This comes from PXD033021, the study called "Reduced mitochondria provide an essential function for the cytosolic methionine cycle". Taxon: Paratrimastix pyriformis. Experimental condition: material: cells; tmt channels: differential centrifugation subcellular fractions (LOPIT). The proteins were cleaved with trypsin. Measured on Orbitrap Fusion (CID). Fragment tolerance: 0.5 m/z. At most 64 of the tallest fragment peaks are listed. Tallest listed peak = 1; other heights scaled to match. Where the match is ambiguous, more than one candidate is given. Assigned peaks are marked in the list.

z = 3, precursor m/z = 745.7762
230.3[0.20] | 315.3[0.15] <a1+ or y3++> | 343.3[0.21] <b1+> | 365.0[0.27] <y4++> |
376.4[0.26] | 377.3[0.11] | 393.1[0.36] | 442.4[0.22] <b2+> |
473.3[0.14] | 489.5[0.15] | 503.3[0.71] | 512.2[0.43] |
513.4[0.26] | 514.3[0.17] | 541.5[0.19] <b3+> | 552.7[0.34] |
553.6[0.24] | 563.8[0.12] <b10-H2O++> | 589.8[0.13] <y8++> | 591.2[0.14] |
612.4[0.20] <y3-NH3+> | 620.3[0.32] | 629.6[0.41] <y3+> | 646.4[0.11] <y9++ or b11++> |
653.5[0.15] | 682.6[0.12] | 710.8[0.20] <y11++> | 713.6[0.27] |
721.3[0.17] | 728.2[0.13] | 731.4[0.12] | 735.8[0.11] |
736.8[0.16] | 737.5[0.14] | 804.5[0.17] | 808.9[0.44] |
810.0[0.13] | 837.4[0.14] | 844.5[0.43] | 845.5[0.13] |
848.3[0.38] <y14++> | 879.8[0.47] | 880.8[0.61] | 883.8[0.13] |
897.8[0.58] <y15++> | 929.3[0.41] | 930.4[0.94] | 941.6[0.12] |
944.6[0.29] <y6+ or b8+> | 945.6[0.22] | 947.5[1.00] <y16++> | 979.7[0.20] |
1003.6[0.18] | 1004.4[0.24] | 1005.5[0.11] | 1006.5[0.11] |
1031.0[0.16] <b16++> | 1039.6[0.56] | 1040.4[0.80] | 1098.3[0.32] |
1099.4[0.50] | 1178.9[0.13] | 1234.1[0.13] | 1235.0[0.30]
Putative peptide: [TMT6plex]-IVVSSTGALSFSEVPK[TMT6plex]R
Match confidence: very high
Mods: a TMT 6/10/11-plex tag on the N-terminus and a TMT 6/10/11-plex tag on K16
Theoretical neutral mass: 2234.3040 Da
Explained intensity: 26%
Cleavages seen: 8 of 16
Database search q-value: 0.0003
Precursor neutral mass: 2234.307 Da